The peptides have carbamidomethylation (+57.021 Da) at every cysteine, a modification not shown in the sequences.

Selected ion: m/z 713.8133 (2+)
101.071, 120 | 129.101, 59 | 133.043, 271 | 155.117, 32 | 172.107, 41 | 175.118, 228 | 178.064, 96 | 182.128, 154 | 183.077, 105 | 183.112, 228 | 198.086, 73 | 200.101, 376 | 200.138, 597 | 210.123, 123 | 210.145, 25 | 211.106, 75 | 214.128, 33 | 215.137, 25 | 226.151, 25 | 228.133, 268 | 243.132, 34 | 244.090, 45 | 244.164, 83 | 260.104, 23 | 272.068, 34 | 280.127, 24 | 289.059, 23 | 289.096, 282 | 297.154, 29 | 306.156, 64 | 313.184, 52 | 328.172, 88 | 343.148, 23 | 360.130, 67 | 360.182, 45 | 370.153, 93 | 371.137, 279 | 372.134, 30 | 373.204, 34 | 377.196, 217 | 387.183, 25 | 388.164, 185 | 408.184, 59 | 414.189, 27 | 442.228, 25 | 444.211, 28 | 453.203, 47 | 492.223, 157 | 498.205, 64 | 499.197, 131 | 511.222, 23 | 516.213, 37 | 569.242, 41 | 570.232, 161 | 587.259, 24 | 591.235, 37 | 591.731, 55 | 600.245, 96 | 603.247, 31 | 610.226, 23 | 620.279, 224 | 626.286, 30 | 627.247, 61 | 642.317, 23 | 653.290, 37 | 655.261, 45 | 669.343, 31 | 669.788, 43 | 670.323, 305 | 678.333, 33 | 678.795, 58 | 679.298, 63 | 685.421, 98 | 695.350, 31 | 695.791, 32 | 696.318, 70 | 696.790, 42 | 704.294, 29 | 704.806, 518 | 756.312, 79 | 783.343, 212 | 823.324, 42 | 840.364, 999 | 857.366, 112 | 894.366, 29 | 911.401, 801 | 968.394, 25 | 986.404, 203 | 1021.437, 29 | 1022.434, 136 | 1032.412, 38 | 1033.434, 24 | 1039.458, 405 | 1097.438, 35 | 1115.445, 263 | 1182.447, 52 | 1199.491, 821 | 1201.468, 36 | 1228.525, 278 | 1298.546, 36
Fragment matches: 175.118 (y1+), 306.156 (y2+), 377.196 (y3+), 492.223 (y4+), 620.279 (y5+), 783.343 (y6+), 840.364 (y7+), 911.401 (y8+), 1039.458 (y9+), 1199.491 (y10+), 600.245 (y10++), 1298.546 (y11+), 228.133 (b2+), 388.164 (b3+), 587.259 (b5+), 603.247 (y5-NH3+), 894.366 (y8-NH3+), 1022.434 (y9-NH3+), 591.731 (y10-NH3++), 210.123 (b2-H2O+), 211.106 (b2-NH3+), 370.153 (b3-H2O+), 371.137 (b3-NH3+), 499.197 (b4-NH3+), 570.232 (b5-NH3+), 627.247 (b6-NH3+), 1032.412 (b9-H2O+), 101.071 (a1+), 200.138 (a2+), 704.806 (precursor-H2O++), 244.090 (internal QD), 260.104 (internal VC), 289.096 (internal CQ), 360.130 (internal CQA), 133.043 (immonium C(cam))
Candidates:
1. QVCQAGYQDAMR - confident, 99%
PTMs: only the fixed ones
Mass error: -0.6 ppm
Bond coverage: 11 of 11
Probably co-isolated: AQIEETTSDYDR (2+), giving 200.101 (b2+), 313.184 (b3+), 442.228 (b4+), 756.312 (y6+), 857.366 (y7+), 986.404 (y8+), 1115.445 (y9+), 1228.525 (y10+)

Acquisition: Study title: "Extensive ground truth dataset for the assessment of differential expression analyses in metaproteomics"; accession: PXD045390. Digestion enzyme: trypsin. Run on Orbitrap Exploris 480, fragmented with HCD.